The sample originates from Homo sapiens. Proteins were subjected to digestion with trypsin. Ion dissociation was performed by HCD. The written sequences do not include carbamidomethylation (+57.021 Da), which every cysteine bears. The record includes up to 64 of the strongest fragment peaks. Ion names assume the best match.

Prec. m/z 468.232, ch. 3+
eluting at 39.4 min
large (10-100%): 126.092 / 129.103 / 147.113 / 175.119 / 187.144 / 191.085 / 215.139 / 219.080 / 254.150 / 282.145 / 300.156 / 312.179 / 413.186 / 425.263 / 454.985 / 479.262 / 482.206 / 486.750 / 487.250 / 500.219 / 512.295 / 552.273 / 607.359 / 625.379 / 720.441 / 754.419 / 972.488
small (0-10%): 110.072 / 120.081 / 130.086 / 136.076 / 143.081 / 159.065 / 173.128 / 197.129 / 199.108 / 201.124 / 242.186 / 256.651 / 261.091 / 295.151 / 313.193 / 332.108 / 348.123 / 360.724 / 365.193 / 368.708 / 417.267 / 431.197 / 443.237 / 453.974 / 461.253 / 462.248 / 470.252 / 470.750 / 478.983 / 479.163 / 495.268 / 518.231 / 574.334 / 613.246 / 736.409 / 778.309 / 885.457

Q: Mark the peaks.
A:
175.12  y1 +R
312.18  y2 +H
425.26  y3 +I
512.30  y4 +S
256.65  y4^2
625.38  y5 +I
313.19  y5^2
754.42  y6 +E
885.46  y7 +M
443.24  y7^2
972.49  y8 +S
486.75  y8^2
552.27  y9^2 +M
300.16  b2 +(+42.01)-EK
431.20  b3 +M
518.23  b4 +S
778.31  b6 +ME
295.15  y2-17
495.27  y4-17
736.41  y6-18
368.71  y6-18^2
282.15  b2-18
413.19  b3-18
500.22  b4-18
173.13  int. IS-28
191.09  int. MS-28
201.12  int. IS
219.08  int. MS
261.09  int. ME
348.12  int. SME
479.16  int. MSME
110.07  Imm-H
487.25  y8^2 13C

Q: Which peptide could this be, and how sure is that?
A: (+42.01)-EKMSMEISIHR
Posterior probability: 0.99